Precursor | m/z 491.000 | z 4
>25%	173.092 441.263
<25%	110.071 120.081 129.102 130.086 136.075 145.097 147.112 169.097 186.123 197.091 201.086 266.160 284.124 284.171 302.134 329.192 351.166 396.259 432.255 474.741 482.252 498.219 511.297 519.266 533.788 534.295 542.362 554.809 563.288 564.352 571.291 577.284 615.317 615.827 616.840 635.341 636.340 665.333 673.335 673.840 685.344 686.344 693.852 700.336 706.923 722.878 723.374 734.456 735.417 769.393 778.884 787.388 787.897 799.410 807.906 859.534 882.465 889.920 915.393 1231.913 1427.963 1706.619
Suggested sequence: (+43.01)-TATAEVDYGKLEENLHK
Assignment confidence: fairly confident, 90%
Not ruled out: n/a
Modified residues: carbamylation on the N-terminus | Monoisotopic mass: 1959.9538 Da | Share of listed intensity explained: 29% | Cleavages seen: 9 of 16 | Taxon: Homo sapiens | Measured neutral mass: 1959.971 Da | Order not fixed by the main ion series: T1-A4, G9-K10, L11-E13, N14-L15
Fragment ions: 110.071 Imm-H, 129.102 y1-H2O, 130.086 y1-NH3, 136.075 Imm-Y, 147.112 y1, 266.160 y2-H2O, 284.171 y2, 482.252 y12^3, 511.297 y4, 534.295 y9^2, 615.827 y10^2, 673.335 y11^2, 673.840 y11^2 M+1, 722.878 y12^2, 723.374 y12^2 M+1, 778.884 y13-NH3^2, 787.388 y13^2, 787.897 y13^2 M+1, 882.465 y7

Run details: The sample originates from Homo sapiens. Fragmentation method: HCD.